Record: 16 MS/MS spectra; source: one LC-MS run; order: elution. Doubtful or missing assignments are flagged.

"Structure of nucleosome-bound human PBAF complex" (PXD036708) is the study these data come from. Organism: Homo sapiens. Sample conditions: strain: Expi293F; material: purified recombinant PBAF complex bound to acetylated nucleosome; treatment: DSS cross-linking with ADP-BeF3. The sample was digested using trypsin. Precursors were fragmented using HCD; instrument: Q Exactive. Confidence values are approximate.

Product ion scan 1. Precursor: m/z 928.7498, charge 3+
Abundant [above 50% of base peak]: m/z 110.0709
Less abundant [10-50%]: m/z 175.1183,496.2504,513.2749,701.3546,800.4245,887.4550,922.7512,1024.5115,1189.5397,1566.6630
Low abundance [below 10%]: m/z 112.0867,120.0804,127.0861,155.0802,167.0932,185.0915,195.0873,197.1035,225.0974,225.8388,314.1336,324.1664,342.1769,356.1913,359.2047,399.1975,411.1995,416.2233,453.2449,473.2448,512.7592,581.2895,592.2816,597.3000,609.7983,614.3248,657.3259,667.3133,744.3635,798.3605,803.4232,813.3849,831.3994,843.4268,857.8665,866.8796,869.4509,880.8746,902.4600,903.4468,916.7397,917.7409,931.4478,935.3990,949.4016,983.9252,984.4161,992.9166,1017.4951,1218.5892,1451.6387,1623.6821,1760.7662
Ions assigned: 110.0709 imm. H, 112.0867 imm. R-NH3, 120.0804 imm. F, 127.0861 PG-CO internal, 155.0802 PG internal, 167.0932 GH-CO internal, 175.1183 y1, 185.0915 SP internal, 195.0873 GH internal, 197.1035 HS-CO internal, 225.0974 HS internal, 324.1664 HSV internal, 342.1769 y3-NH3, 359.2047 y3, 399.1975 y4-NH3, 411.1995 HSVS internal, 416.2233 y4, 473.2448 b4, 496.2504 y5-NH3, 512.7592 y10^2, 513.2749 y5, 581.2895 y11^2, 597.3000 y6-NH3, 609.7983 y12^2, 614.3248 y6, 657.3259 b6, 667.3133 y13^2, 701.3546 y7, 744.3635 b7, 798.3605 y15^2, 800.4245 y8, 813.3849 b8-H2O, 831.3994 b8, 869.4509 y9-H2O, 880.8746 b17^2, 887.4550 y9, 922.7512 precursor-H2O^3, 949.4016 b18^2, 983.9252 b19-H2O^2, 984.4161 b19-NH3^2, 992.9166 b19^2, 1017.4951 b10, 1024.5115 y10, 1189.5397 b12, 1218.5892 y12, 1451.6387 b14, 1566.6630 b15, 1623.6821 b16
Match: [Carbamidomethyl]-RATSPSSSVSGDFDDGHHSVSTPGPSR - 65%; else another sequence or form - 35%

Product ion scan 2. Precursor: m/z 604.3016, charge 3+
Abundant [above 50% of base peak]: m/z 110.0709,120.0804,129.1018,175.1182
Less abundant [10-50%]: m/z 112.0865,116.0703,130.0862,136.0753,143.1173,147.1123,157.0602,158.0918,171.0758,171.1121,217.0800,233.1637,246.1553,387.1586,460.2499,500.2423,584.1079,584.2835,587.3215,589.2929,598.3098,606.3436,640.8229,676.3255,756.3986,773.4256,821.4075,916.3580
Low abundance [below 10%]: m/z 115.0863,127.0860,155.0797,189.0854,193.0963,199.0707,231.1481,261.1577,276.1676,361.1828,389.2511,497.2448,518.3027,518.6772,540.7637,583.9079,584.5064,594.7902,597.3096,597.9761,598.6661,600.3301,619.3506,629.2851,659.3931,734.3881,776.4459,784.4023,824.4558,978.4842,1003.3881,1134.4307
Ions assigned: 112.0865 imm. R-NH3, 120.0804 imm. F, 158.0918 y1-NH3, 175.1182 y1, 276.1676 b2, 389.2511 b3, 518.3027 b4, 587.3215 b5-H2O, 594.7902 y10-H2O^2, 598.3098 precursor-H2O^3, 659.3931 y5, 756.3986 y6, 821.4075 b7
Match: KFLESTDSFN[Ammonia-loss]NELKR - 35%; else KFLESTDSFNN[Ammonia-loss]ELKR - 5%; else another sequence or form - 60%
The peaks do not settle the modification site.

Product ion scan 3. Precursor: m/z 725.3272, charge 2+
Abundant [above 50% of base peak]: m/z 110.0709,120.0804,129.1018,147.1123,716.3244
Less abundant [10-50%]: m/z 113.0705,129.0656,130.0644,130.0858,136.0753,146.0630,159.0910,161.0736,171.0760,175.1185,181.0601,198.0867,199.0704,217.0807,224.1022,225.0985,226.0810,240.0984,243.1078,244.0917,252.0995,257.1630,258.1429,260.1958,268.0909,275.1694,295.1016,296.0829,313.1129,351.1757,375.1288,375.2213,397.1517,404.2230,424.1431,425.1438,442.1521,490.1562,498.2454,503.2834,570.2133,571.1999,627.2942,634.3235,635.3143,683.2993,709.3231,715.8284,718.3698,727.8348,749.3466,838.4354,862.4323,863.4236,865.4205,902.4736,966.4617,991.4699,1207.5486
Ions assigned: 129.1018 y1-H2O, 130.0858 y1-NH3, 147.1123 y1, 225.0985 b2-H2O, 226.0810 b2-NH3, 243.1078 b2, 260.1958 y2, 313.1129 b3-NH3, 375.1288 DMQ internal, 375.2213 y3, 442.1521 b4-NH3, 490.1562 DMQD internal, 503.2834 y4, 570.2133 b5-H2O, 571.1999 b5-NH3, 634.3235 y5, 683.2993 b6-H2O, 716.3244 precursor-H2O^2, 749.3466 y6, 862.4323 y7, 991.4699 y8, 1207.5486 y10
Match: QNSEQ[Deamidated]IDMQDIK - 99%

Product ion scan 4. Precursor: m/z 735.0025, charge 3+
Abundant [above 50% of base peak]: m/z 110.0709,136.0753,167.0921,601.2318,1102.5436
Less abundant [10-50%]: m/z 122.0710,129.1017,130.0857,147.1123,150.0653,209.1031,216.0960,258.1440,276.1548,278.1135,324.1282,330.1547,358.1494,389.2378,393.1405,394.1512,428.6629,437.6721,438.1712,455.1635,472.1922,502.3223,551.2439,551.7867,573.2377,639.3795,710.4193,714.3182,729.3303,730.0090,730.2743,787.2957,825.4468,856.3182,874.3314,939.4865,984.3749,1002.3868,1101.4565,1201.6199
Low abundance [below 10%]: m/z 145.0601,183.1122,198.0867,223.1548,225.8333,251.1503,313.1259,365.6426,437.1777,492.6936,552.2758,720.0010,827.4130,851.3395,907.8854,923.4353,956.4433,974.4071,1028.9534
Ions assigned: 110.0709 imm. H, 129.1017 y1-H2O, 130.0857 y1-NH3, 136.0753 imm. Y, 145.0601 GS internal, 147.1123 y1, 167.0921 a1, 198.0867 SQ-H2O internal, 209.1031 AH internal, 216.0960 SQ internal, 223.1548 HI-CO internal, 251.1503 HI internal, 258.1440 y2-H2O, 276.1548 y2, 278.1135 YN internal, 324.1282 DAH internal, 330.1547 a2, 358.1494 b2, 365.6426 b5^2, 389.2378 y3, 393.1405 YND internal, 394.1512 b6^2, 428.6629 b7-H2O^2, 437.6721 b7^2, 438.1712 NDAH internal, 455.1635 b3-NH3, 472.1922 b3, 492.6936 b8-H2O^2, 502.3223 y4, 573.2377 a4, 601.2318 b4, 639.3795 y5, 710.4193 y6, 729.3303 precursor-NH3^3, 730.2743 b5, 787.2957 b6, 825.4468 y7, 851.3395 b14^2, 856.3182 b7-H2O, 874.3314 b7, 907.8854 b15^2, 923.4353 y16^2, 939.4865 y8, 984.3749 b8-H2O, 1002.3868 b8, 1028.9534 b17^2, 1101.4565 b9, 1102.5436 y9, 1201.6199 y10
Match: [Carbamidomethyl]-HYNEEGSQVYNDAHILEK - 45%; else H[Carbamidomethyl]YNEEGSQVYNDAHILEK - 30%; else another sequence or form - 25%
The peaks do not settle the modification site.

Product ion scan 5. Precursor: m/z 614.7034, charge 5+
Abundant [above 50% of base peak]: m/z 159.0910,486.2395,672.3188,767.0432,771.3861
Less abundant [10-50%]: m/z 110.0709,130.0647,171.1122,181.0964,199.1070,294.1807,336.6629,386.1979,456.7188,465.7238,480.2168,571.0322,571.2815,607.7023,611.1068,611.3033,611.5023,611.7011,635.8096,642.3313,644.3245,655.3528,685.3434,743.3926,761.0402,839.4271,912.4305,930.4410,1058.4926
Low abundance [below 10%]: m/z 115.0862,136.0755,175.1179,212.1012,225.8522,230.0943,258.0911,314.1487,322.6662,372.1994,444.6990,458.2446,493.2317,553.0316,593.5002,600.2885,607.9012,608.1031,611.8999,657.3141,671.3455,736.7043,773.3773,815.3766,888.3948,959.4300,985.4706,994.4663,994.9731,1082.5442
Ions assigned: 110.0709 imm. H, 159.0910 imm. W, 171.1122 AV internal, 175.1179 y1, 181.0964 PT-H2O internal, 199.1070 PT internal, 212.1012 PN internal, 230.0943 PC[Carbamidomethyl]-CO internal, 258.0911 PC[Carbamidomethyl] internal, 336.6629 b5^2, 386.1979 b6^2, 456.7188 y8-H2O^2, 458.2446 a4, 465.7238 y8^2, 486.2395 b4, 611.1068 precursor-H2O^5, 611.3033 precursor-NH3^5, 611.5023 precursor-NH3^5 M+1, 611.7011 precursor-NH3^5 M+2, 611.8999 precursor-NH3^5 M+3, 644.3245 a5, 655.3528 y6-H2O, 672.3188 b5, 743.3926 a6, 767.0432 y21^3, 771.3861 b6, 815.3766 y7-H2O, 912.4305 y8-H2O, 930.4410 y8, 985.4706 b17^2, 994.4663 y18^2, 994.9731 y18^2 M+1, 1082.5442 y10-H2O
Match: RNSQWVPTLPNSSHHLDAVPC[Carbamidomethyl]ST[Dehydrated]TINR - 15%; else RNSQWVPTLPNSSHHLDAVPC[Carbamidomethyl]STT[Dehydrated]INR - 15%; else RNSQWVPTLPNSSHHLDAVPC[Carbamidomethyl]S[Dehydrated]TTINR - 10%; else another sequence or form - 60%
The peaks do not settle the modification site.

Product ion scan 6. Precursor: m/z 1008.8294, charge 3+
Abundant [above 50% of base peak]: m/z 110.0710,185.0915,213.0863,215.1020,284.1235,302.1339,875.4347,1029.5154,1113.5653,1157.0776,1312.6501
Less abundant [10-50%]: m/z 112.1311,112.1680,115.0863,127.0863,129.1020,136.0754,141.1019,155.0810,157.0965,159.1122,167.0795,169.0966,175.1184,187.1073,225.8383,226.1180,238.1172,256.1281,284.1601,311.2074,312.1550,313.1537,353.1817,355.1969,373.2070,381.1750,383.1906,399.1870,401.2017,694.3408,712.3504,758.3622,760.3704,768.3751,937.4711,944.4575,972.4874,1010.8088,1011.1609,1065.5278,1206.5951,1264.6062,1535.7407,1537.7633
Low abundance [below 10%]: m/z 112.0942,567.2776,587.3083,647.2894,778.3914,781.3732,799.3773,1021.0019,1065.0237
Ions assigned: 110.0710 imm. H, 141.1019 PA-CO internal, 157.0965 SP-CO internal, 167.0795 SP-H2O internal, 169.0966 PA internal, 175.1184 y1, 185.0915 SP internal, 187.1073 a2, 213.0863 PD internal, 215.1020 b2, 226.1180 PAG internal, 238.1172 SPA-H2O internal, 256.1281 SPA internal, 284.1235 b3-H2O, 284.1601 SVP internal, 302.1339 b3, 312.1550 VPD internal, 353.1817 SPAP internal, 355.1969 VSPA internal, 373.2070 a4, 383.1906 b4-H2O, 399.1870 DSVP internal, 401.2017 b4, 567.2776 PDVSPA internal, 587.3083 y4, 694.3408 b7-H2O, 712.3504 b7, 758.3622 y6, 768.3751 y13^2, 781.3732 b8-H2O, 799.3773 b8, 937.4711 y17^2, 972.4874 y8, 1021.0019 y19-NH3^2, 1029.5154 y19^2, 1065.0237 y20^2, 1065.5278 y20^2 M+1, 1113.5653 y21^2, 1157.0776 y22^2, 1206.5951 y23^2, 1312.6501 y25^2, 1535.7407 y13
Match: VDSVPDVSPAPSPAGIPH[Carbamidomethyl]GSQTIGNHFQR - 65%; else another sequence or form - 35%

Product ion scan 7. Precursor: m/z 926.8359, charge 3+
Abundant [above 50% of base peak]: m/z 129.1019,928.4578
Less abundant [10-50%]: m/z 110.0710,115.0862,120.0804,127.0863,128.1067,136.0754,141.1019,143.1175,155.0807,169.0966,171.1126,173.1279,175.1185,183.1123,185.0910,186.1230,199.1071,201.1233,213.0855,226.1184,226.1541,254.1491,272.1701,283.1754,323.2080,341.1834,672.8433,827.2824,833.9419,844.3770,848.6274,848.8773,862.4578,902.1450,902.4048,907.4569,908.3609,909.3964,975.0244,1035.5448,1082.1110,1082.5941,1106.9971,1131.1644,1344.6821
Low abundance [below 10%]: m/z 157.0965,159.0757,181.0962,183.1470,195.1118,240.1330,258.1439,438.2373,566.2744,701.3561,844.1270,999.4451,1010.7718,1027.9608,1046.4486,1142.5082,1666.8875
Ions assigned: 136.0754 imm. Y, 173.1279 a2, 175.1185 y1, 183.1123 b2-H2O, 201.1233 b2, 240.1330 SGI-H2O internal, 254.1491 b3-H2O, 258.1439 SGI internal, 323.2080 PPK internal, 341.1834 b4-H2O, 438.2373 KPPD internal, 566.2744 y4, 672.8433 y11^2, 833.9419 y14^2, 907.4569 y7, 975.0244 y16^2, 1035.5448 y8, 1344.6821 y11, 1666.8875 y14
Match: VTASSGITIPK[Carbamidomethyl]PPKPPDKPLMPYMR - 35%; else another sequence or form - 65%

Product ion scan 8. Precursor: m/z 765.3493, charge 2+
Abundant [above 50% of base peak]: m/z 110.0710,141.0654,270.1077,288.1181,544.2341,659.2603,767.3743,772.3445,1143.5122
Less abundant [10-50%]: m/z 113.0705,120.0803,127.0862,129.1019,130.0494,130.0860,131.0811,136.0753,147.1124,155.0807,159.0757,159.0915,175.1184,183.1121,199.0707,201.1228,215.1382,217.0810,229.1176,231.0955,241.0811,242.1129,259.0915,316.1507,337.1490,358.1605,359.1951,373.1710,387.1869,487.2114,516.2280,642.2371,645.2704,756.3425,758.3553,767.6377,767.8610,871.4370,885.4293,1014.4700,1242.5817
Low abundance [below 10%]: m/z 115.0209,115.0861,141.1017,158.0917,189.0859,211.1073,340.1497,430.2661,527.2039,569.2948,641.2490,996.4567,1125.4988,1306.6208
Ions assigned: 129.1019 y1-H2O, 130.0860 y1-NH3, 131.0811 a2, 141.0654 b2-H2O, 147.1124 y1, 159.0757 b2, 189.0859 SE-CO internal, 199.0707 SE-H2O internal, 201.1228 EV-CO internal, 211.1073 EV-H2O internal, 217.0810 SE internal, 229.1176 EV internal, 231.0955 EE-CO internal, 241.0811 EE-H2O internal, 259.0915 EE internal, 270.1077 b3-H2O, 288.1181 b3, 316.1507 SEV internal, 340.1497 EVE-H2O internal, 358.1605 EVE internal, 373.1710 y3, 387.1869 b4, 487.2114 y4, 516.2280 b5, 527.2039 y5-NH3, 544.2341 y5, 641.2490 y6-H2O, 642.2371 y6-NH3, 645.2704 b6, 659.2603 y6, 756.3425 precursor-H2O^2, 758.3553 b7, 772.3445 y7, 871.4370 b8, 885.4293 y8, 996.4567 y9-H2O, 1014.4700 y9, 1125.4988 y10-H2O, 1143.5122 y10, 1242.5817 y11
Match: ASEVEEILDGND[Dehydrated]EK - 60%; else ASEVEEILDGNDE[Dehydrated]K - 25%
The peaks do not settle the modification site.

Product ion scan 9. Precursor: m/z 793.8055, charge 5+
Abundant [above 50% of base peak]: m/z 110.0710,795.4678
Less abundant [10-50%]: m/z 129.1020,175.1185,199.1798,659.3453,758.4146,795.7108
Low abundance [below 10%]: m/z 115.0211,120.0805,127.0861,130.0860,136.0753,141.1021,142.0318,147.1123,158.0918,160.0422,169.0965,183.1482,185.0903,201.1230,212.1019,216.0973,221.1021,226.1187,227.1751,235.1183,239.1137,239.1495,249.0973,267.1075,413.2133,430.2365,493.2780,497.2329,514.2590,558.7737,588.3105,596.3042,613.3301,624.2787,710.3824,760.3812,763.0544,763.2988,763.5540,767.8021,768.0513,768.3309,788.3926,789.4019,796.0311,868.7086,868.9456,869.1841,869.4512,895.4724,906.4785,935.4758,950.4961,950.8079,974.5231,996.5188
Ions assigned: 110.0710 imm. H, 158.0918 y1-NH3, 175.1185 y1, 199.1798 a2, 227.1751 b2, 413.2133 y4-NH3, 430.2365 y4, 493.2780 b4, 558.7737 b10^2, 588.3105 y6, 659.3453 y7, 758.4146 y8, 895.4724 y9, 906.4785 y25^3, 996.5188 y10
Match: LIEHPSSSHQMLSEIRPQAIEQVQTQTHVASAPASR selected as M+1 - 90%

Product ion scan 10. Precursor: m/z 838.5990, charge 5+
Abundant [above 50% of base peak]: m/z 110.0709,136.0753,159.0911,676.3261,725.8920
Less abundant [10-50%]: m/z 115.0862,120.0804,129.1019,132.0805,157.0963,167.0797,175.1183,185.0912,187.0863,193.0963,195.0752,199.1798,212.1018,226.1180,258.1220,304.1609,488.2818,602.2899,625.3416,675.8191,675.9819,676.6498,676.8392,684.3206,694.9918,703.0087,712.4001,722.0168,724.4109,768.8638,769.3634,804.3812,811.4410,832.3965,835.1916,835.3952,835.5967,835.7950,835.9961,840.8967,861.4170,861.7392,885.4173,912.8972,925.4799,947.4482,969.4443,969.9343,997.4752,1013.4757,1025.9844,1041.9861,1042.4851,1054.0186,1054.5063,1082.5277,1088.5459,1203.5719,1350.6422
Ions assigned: 110.0709 imm. H, 120.0804 imm. F, 136.0753 imm. Y, 157.0963 PS-CO internal, 159.0911 imm. W, 167.0797 PS-H2O internal, 175.1183 y1, 185.0912 PS internal, 195.0752 b2-NH3, 212.1018 b2, 258.1220 AW internal, 304.1609 y2, 488.2818 y4, 602.2899 y10^2, 625.3416 y5, 675.8191 y11^2, 675.9819 y17^3, 684.3206 b17^3, 722.0168 b18^3, 724.4109 y6, 768.8638 y12^2, 769.3634 y12^2 M+1, 804.3812 y13^2, 811.4410 y7, 835.1916 precursor-NH3^5, 835.3952 precursor-NH3^5 M+1, 835.5967 precursor-NH3^5 M+2, 835.7950 precursor-NH3^5 M+3, 861.4170 b22^3, 912.8972 b15^2, 925.4799 y8, 969.4443 b16^2, 1013.4757 y17^2, 1025.9844 b17^2, 1082.5277 b18^2, 1088.5459 y9, 1203.5719 y10, 1350.6422 y11
Match: NPDLH[Carbamidomethyl]EDNVTEQTHHIIIPSYAAWFDYNSVHAIER - 20%; else NPDLHEDNVTEQTH[Carbamidomethyl]HIIIPSYAAWFDYNSVHAIER - 15%; else NPDLHEDNVTEQTHH[Carbamidomethyl]IIIPSYAAWFDYNSVHAIER - 15%; else NPDLHE[Carbamidomethyl]DNVTEQTHHIIIPSYAAWFDYNSVHAIER - 5%; else another sequence or form - 45%
The peaks do not settle the modification site.

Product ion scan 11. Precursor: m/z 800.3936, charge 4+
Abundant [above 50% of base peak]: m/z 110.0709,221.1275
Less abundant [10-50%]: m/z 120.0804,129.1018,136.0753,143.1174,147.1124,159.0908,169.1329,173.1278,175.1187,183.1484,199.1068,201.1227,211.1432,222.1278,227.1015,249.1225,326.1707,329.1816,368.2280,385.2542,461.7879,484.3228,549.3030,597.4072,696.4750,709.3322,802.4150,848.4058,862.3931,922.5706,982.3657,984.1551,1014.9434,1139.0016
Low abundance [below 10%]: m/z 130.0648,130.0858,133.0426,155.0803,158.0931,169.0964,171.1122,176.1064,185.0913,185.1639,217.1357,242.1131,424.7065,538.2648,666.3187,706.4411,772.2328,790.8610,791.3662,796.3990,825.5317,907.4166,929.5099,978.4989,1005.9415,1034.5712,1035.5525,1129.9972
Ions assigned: none
Match: no reliable match

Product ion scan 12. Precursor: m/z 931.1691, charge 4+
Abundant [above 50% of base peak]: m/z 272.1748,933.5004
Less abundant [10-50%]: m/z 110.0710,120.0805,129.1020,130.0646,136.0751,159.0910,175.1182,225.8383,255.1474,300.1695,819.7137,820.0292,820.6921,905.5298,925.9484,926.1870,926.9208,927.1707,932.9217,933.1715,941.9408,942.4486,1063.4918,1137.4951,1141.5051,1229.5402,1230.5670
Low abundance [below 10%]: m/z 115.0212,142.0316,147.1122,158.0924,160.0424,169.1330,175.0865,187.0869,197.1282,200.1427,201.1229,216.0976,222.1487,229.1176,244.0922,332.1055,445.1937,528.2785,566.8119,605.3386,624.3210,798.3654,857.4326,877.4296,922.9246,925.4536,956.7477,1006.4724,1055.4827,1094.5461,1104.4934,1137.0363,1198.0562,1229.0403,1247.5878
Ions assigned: 120.0805 imm. F, 136.0751 imm. Y, 158.0924 y1-NH3, 159.0910 imm. W, 169.1330 PV-CO internal, 175.1182 y1, 197.1282 PV internal, 201.1229 LD-CO internal, 216.0976 NE-CO internal, 229.1176 LD internal, 244.0922 NE internal, 272.1748 a2, 300.1695 b2, 332.1055 DTD internal, 445.1937 LDTD internal, 528.2785 b4, 566.8119 y9^2, 605.3386 y5, 624.3210 y10^2, 857.4326 b7, 877.4296 y14^2, 926.9208 precursor-NH3^4, 927.1707 precursor-NH3^4 M+1, 941.9408 y15^2, 942.4486 y15^2 M+1, 1006.4724 y16^2, 1063.4918 y17^2, 1141.5051 y27^3, 1229.0403 y19-H2O^2, 1229.5402 y19-NH3^2, 1230.5670 b10-NH3, 1247.5878 b10
Match: WILDTDIFNEW[Dioxidation]MNEEDYEVDENRKPVSFR - 30%; else WILDTDIFNEWM[Dioxidation]NEEDYEVDENRKPVSFR - 5%; else another sequence or form - 65%
The peaks do not settle the modification site.

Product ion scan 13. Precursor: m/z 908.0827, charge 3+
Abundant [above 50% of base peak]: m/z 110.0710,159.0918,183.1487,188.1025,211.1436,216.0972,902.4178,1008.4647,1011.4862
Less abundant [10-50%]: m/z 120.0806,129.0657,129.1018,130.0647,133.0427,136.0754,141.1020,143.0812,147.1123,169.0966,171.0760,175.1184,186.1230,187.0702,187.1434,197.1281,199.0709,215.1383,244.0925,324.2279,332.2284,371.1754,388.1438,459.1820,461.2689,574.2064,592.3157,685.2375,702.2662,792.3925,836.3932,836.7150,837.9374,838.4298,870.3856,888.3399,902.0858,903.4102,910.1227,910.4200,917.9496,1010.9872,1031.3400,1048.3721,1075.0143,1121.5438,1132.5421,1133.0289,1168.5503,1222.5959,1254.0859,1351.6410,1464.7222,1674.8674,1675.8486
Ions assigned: 129.1018 y1-H2O, 133.0427 imm. C(cam), 147.1123 y1, 159.0918 imm. W, 183.1487 PL-CO internal, 187.0702 DA internal, 187.1434 TL-CO internal, 188.1025 a2, 197.1281 TL-H2O internal, 199.0709 b2-NH3, 211.1436 PL internal, 215.1383 TL internal, 216.0972 b2, 244.0925 DQ internal, 324.2279 PLL internal, 332.2284 y2, 371.1754 C[Carbamidomethyl]PL internal, 388.1438 b4, 459.1820 b5, 461.2689 y3, 574.2064 b6, 592.3157 y4, 685.2375 b7-NH3, 702.2662 b7, 792.3925 y6, 837.9374 y14^2, 888.3399 b8, 902.0858 precursor-H2O^3, 902.4178 precursor-NH3^3, 917.9496 y15^2, 1008.4647 y8, 1010.9872 y16^2, 1011.4862 y16^2 M+1, 1031.3400 b9-NH3, 1048.3721 b9, 1075.0143 y17^2, 1121.5438 y9, 1132.5421 y18^2, 1222.5959 y10, 1254.0859 y21^2, 1351.6410 y11, 1464.7222 y12, 1674.8674 y14
Match: NTGDADQWC[Carbamidomethyl]PLLETLTDAEMEK[Carbamidomethyl]K - 90%

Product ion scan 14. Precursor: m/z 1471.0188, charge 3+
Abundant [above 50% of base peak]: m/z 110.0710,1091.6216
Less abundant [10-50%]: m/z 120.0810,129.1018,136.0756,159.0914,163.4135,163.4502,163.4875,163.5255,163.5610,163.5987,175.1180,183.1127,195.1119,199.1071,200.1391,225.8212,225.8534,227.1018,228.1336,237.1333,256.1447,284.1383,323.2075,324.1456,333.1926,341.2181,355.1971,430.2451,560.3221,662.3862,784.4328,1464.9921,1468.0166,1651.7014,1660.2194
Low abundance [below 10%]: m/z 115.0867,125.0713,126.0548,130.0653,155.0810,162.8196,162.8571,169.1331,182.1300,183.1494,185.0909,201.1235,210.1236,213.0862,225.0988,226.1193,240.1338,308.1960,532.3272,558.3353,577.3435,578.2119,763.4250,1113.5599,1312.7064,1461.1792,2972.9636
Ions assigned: 110.0710 imm. H, 120.0810 imm. F, 129.1018 y1-H2O, 136.0756 imm. Y, 159.0914 imm. W, 185.0909 PD-CO internal, 195.1119 PP internal, 199.1071 PE-CO internal, 200.1391 a2, 210.1236 b2-H2O, 213.0862 PD internal, 225.0988 HS internal, 227.1018 PE internal, 228.1336 b2, 237.1333 VH internal, 256.1447 PW-CO internal, 284.1383 PW internal, 308.1960 PPI internal, 323.2075 b3-H2O, 324.1456 HW internal, 333.1926 y2, 341.2181 b3, 355.1971 PEK internal, 430.2451 y3, 558.3353 y4, 560.3221 b5-NH3, 577.3435 b5, 578.2119 PDSYD internal, 662.3862 PPIPEK internal, 763.4250 b6, 784.4328 y6, 1091.6216 y9, 1113.5599 b9-NH3, 1651.7014 b28-NH3^2, 1660.2194 b28^2
Match: QVLVHWGFYPDSYDTWVHSN[Deamidated]DVDAEIEDPPIPEKPWK selected as M+1 - 90%

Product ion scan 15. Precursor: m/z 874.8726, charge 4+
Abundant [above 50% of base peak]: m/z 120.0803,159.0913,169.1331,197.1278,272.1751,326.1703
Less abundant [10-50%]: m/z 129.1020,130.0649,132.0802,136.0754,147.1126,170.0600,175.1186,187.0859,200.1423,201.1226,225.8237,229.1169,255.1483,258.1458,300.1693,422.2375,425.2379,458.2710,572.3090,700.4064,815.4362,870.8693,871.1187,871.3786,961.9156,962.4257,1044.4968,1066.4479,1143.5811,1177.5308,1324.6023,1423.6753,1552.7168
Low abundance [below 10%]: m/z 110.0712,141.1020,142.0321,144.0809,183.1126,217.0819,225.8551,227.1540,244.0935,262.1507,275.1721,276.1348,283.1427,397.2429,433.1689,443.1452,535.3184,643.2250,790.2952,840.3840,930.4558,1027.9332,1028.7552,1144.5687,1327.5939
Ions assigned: 120.0803 imm. F, 136.0754 imm. Y, 159.0913 imm. W, 175.1186 y1, 262.1507 y2, 272.1751 a2, 300.1693 b2, 458.2710 y4, 572.3090 y5, 700.4064 y6, 815.4362 y7, 840.3840 y14^2, 930.4558 y8, 1028.7552 y25^3, 1044.4968 y9, 1066.4479 y26^3, 1143.5811 y10
Match: WILDTDTFNEWMNEEDYEVNDDKNPVSR plus a sodium ion in place of a proton (+21.982 Da), site not determined - 40%; else another sequence or form - 60%

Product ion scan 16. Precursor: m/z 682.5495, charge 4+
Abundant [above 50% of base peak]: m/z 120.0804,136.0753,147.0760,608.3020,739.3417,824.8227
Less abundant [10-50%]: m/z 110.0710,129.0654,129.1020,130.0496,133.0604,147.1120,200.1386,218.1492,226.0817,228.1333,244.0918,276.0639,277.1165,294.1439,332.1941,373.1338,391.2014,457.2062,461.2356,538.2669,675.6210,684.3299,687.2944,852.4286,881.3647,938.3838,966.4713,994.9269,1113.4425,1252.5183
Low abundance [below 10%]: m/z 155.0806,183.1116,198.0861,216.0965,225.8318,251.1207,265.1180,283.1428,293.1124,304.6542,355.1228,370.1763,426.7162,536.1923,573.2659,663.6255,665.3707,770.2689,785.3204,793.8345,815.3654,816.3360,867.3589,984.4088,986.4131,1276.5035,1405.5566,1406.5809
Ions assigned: 110.0710 imm. H, 120.0804 imm. F, 129.1020 y1-H2O, 136.0753 imm. Y, 147.1120 y1, 200.1386 y2-H2O, 216.0965 a2, 218.1492 y2, 226.0817 b2-H2O, 228.1333 LN internal, 244.0918 b2, 265.1180 EY-CO internal, 276.0639 C[Carbamidomethyl]D internal, 277.1165 FE internal, 293.1124 EY internal, 304.6542 y5^2, 332.1941 y3, 355.1228 b3-H2O, 370.1763 y6^2, 373.1338 b3, 426.7162 y7^2, 461.2356 y4, 536.1923 b4, 608.3020 y5, 687.2944 b11^2, 739.3417 y6, 824.8227 b13^2, 852.4286 y7, 881.3647 b14^2, 938.3838 b15^2, 966.4713 y8, 986.4131 b16-NH3^2, 994.9269 b16^2, 1113.4425 b9-H2O
Match: N[Deamidated]QEYETLDHLEC[Carbamidomethyl]DLNLMFENAK - 95%; else NQ[Deamidated]EYETLDHLEC[Carbamidomethyl]DLNLMFENAK - 5%
The peaks do not settle the modification site.